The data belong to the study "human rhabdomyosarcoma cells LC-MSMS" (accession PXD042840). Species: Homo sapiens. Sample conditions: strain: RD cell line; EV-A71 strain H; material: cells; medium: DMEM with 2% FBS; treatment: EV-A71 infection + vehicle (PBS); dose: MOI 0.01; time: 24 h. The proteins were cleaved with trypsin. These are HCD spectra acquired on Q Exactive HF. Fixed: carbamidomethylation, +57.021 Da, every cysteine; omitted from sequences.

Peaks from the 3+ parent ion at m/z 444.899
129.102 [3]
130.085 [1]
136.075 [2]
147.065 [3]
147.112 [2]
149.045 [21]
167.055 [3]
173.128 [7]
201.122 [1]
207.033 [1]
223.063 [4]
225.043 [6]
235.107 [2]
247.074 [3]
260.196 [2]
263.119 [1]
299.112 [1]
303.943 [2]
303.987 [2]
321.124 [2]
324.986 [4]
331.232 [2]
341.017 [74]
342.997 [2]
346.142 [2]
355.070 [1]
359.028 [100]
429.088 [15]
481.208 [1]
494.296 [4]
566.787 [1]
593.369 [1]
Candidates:
1. TVTAMDVVYALK with a sodium ion in place of a proton (+21.982 Da) (unlocalised) (confidence 40%)
Measured neutral mass: 1331.675 Da
Interpreted peaks: 129.102 -> y(1)-H2O, 130.085 -> y(1)-NH3, 136.075 -> imm Y, 147.112 -> y(1), 173.128 -> a(2), 201.122 -> b(2), 260.196 -> y(2), 331.232 -> y(3), 494.296 -> y(4), 566.787 -> y(10) 2+, 593.369 -> y(5)